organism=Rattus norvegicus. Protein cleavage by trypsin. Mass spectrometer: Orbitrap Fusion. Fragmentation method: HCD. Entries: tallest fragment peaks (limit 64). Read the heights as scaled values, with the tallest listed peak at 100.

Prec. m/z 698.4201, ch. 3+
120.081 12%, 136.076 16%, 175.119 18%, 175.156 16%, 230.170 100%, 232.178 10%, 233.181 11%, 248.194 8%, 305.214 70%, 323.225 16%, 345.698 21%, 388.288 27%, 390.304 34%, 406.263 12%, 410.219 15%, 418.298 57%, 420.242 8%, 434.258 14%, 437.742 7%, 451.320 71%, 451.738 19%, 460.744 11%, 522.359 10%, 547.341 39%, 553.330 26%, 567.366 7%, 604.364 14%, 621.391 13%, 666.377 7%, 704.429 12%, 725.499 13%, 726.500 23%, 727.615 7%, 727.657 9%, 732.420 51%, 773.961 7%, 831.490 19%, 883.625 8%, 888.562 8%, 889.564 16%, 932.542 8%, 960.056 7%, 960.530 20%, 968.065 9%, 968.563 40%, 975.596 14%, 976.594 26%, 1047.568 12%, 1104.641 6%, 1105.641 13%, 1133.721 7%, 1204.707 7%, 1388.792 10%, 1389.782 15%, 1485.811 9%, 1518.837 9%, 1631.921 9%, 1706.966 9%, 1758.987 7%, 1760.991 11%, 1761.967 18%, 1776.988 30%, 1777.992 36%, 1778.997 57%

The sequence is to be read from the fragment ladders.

The precursor at m/z 698.4201, charge 3+, has a neutral mass of 2092.238 Da.

y series (read from the C-terminus; start 19.018, water plus a proton):
y1 451.320: +432.302 = K(+304.21)
y2 883.625: +432.305 = K(+304.21)
y4 1133.721: +250.096 = maybe S + Y; order not shown
Delta mass, final y ion to intact peptide (MH+): 959.52 = a gap (residues unknown)

b ladder from the N-terminus, baseline proton = 1.007:
b1 418.298: +417.291 = L/I with the terminal +304.21
b2 547.341: +129.043 = E
b3 604.364: +57.023 = G
b4 732.420: +128.056 = Q
b5 831.490: +99.070 = V
b6 960.530: +129.040 = E
b7 1047.568: +87.038 = S
The gap from the last b ion to the whole peptide (MH+, less water) is 1027.67, which corresponds to a gap (residues unknown)

Joining the ladders at b 1047.568 and y 883.625: 163.06 = Y

Record: peptide (tmtpro)-LEGQVESYK(tmtpro)K(tmtpro), matched; mass 2092.235 Da, calculated. Caveat: nothing in these steps tells L from I.

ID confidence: almost certain
Fragment annotation: 451.32 y1, 305.21 tag ion, 418.30 b1, 732.42 b4, 547.34 b2, 390.30 a1, 960.53 b6, 831.49 b5, 136.08 imm Y, 604.36 b3, 704.43 a4, 1047.57 b7, 883.63 y2, 932.54 a6, 1133.72 y4, 567.37 y4^2, 773.96 y8^2